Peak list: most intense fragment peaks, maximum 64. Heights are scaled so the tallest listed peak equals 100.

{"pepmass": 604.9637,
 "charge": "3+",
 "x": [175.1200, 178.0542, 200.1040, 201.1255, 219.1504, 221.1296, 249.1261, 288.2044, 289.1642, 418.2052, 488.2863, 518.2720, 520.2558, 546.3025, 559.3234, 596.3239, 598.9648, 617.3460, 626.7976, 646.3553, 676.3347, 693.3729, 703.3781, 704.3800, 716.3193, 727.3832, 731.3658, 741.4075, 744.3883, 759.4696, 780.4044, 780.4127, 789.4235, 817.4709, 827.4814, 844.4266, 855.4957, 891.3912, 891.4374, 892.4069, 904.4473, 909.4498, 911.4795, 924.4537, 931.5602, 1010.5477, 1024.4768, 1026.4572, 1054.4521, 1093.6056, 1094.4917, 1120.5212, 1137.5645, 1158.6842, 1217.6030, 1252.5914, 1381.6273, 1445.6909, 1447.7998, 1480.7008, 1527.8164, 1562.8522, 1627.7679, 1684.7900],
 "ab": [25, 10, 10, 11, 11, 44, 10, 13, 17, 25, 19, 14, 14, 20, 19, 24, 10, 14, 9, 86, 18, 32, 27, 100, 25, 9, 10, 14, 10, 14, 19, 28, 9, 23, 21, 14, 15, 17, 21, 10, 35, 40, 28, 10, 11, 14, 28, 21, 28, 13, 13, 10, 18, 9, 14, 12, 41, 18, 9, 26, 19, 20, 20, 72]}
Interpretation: VFDK(+58.01)DGNGYISAAELR
Confidence: unlikely
Fragment assignments: {"175.1200": "y1+", "219.1504": "a2+", "288.2044": "y2+", "488.2863": "y4+", "559.3234": "y5+", "598.9648": "precursor-H2O+++", "646.3553": "y6+", "891.3912": "b8+", "1026.4572": "a9+", "1054.4521": "b9+"}

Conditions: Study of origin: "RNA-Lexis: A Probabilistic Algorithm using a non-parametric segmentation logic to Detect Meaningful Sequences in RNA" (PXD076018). Material from Homo sapiens was analysed. RNA pull-down; on-bead reduction (DTT), alkylation (iodoacetamide) in urea, trypsin digestion overnight; Evosep One 30 samples/day (44 min) on 15 cm C18 column; Orbitrap Exploris 480, positive mode, top-20 HCD data-dependent acquisition. Cleaved with trypsin. The instrument in this experiment was Orbitrap Exploris 480. Peaks come from MaxQuant's processed lists, in which most multiply charged fragments are given as 1+.